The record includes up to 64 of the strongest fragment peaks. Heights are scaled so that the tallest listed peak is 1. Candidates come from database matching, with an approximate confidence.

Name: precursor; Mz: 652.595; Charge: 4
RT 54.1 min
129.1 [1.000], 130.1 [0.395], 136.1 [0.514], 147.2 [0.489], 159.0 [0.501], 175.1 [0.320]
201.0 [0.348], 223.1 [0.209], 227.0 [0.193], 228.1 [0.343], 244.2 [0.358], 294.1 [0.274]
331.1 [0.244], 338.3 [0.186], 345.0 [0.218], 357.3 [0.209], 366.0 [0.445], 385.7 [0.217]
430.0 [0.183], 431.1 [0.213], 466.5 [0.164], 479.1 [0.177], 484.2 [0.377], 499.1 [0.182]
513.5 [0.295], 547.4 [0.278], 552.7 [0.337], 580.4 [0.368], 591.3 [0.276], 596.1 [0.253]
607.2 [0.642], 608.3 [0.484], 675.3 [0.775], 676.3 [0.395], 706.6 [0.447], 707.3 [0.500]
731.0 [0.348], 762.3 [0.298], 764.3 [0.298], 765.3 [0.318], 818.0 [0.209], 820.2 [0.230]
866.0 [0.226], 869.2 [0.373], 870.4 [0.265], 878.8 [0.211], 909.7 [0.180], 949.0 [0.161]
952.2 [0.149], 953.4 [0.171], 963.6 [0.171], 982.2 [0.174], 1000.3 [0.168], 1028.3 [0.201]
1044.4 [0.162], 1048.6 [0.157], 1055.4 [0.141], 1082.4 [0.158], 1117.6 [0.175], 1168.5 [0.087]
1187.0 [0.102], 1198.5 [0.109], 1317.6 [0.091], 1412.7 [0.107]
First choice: LDHLTVTATKDPEGFLGHPVNAFK, probability 99%
PTMs: none; Chemical formula: C119H183N31O35; Matched intensity: 40%; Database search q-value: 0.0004; Source protein: Prolyl 4-hydroxylase subunit alpha-1 (p4ha1.S, A0A1L8FF08); Protein positions: 65-88; Protein's organism: Xenopus laevis; Precursor neutral mass: 2606.351 Da
Fragment matches:
129.1 y(1)-H2O
147.2 y(1)
201.0 a(2)
294.1 y(2)
338.3 y(6)++
366.0 b(3)
479.1 y(4) or b(4)
552.7 y(15)+++
580.4 b(5) or b(16)+++
675.3 y(6)
676.3 y(6) 13C
707.3 y(13)++
731.0 b(14)-H2O++
762.3 b(7)-H2O
764.3 y(14)++
869.2 y(8)
870.4 y(8) 13C
878.8 y(16)++
1168.5 y(11)-H2O
1412.7 y(13)

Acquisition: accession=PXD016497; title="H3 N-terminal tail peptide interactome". Species of origin: Xenopus laevis. Sample details: material: egg extract; extract: biotinylated H3.3 N-terminal tail peptide pull-down, streptavidin beads. Proteins were digested with trypsin. Tandem mass spectra were obtained on Orbitrap Fusion by means of HCD fragmentation. MS2 resolution: low (0.5 m/z tolerance).